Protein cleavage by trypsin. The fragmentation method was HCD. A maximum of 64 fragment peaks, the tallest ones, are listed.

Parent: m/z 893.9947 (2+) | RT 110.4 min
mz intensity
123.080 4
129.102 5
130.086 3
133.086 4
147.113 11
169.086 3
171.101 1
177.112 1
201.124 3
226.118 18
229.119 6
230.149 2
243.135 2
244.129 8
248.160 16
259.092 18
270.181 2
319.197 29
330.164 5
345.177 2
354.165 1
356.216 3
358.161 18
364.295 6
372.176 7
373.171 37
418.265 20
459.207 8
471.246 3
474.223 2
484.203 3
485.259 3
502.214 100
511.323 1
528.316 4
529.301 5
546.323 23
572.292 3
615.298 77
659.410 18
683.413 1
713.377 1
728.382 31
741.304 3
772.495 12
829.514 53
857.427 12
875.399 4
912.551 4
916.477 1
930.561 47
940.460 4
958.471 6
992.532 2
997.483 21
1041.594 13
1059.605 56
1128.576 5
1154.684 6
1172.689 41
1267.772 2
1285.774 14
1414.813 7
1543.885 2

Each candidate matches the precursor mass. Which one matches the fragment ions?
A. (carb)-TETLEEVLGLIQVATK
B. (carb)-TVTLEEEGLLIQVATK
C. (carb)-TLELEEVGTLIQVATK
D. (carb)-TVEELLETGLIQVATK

Final answer: D, (carb)-TVEELLETGLIQVATK. In terms of matched b and y ions, the counts are 10 for A, 11 for B, 10 for C and 21 for D.

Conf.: confident
Annotated peaks:
- 129.102: y1-18
- 130.086: y1-17
- 147.113: y1
- 201.124: internal-VE-28
- 226.118: b2-18
- 229.119: internal-VE
- 230.149: y2-18
- 243.135: internal-EL
- 244.129: b2
- 248.160: y2
- 259.092: internal-EE
- 319.197: y3
- 345.177: a3
- 354.165: internal-EEL-18
- 356.216: internal-ELL
- 358.161: internal-VEE
- 372.176: internal-EEL
- 373.171: b3
- 418.265: y4
- 471.246: internal-VEEL
- 474.223: a4
- 484.203: b4-18
- 485.259: internal-EELL
- 502.214: b4
- 528.316: y5-18
- 529.301: y5-17
- 546.323: y5
- 615.298: b5
- 659.410: y6
- 728.382: b6
- 772.495: y7
- 829.514: y8
- 857.427: b7
- 912.551: y9-18
- 930.561: y9
- 940.460: b8-18
- 958.471: b8
- 997.483: b9-18
- 1041.594: y10-18
- 1059.605: y10
- 1128.576: b10
- 1154.684: y11-18
- 1172.689: y11
- 1267.772: y12-18
- 1285.774: y12
- 1414.813: y13